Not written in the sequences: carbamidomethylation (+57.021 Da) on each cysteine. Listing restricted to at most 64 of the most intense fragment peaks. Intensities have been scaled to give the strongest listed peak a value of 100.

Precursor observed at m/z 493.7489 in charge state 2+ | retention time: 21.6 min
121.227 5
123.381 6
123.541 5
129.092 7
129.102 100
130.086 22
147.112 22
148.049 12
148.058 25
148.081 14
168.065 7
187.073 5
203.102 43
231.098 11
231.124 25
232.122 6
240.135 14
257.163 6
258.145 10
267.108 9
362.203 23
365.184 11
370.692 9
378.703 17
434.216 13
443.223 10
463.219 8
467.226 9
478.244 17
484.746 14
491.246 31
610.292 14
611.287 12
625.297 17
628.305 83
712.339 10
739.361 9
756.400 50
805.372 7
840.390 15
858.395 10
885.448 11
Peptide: TEKHESQK - 0.99
Elemental formula: C40H67N13O16; Theoretical neutral mass: 985.4829 Da; Precursor error: +0.4 ppm; Matched intensity: 76%; Bonds covered: 7 of 7; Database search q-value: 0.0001; Protein: Src substrate cortactin (CTTN, Q14247); Protein positions: 219-226; Observed mass: 985.483 Da; Residues whose order the peaks leave open: none
Assigned peaks:
* 129.102 = y1-H2O
* 130.086 = y1-NH3
* 147.112 = y1
* 203.102 = a2
* 231.098 = b2
* 257.163 = y2-H2O
* 258.145 = y2-NH3
* 267.108 = internal HE
* 362.203 = y3
* 378.703 = y6++
* 434.216 = y7-H2O++
* 443.223 = y7++
* 478.244 = b4-H2O
* 484.746 = parent-H2O++
* 491.246 = y4
* 610.292 = y5-H2O
* 611.287 = y5-NH3
* 625.297 = b5
* 628.305 = y5
* 712.339 = b6
* 739.361 = y6-NH3
* 756.400 = y6
* 840.390 = b7
* 885.448 = y7

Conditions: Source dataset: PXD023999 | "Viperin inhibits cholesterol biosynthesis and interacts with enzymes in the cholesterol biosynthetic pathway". The sample was taken from Homo sapiens. The sample: strain: HEK293T; material: cells; genotype: 3x-FLAG empty vector; treatment: anti-FLAG pull-down; extract: anti-FLAG immunoprecipitation. The peptides come from proteins digested with trypsin. Acquisition: HCD on Orbitrap Fusion.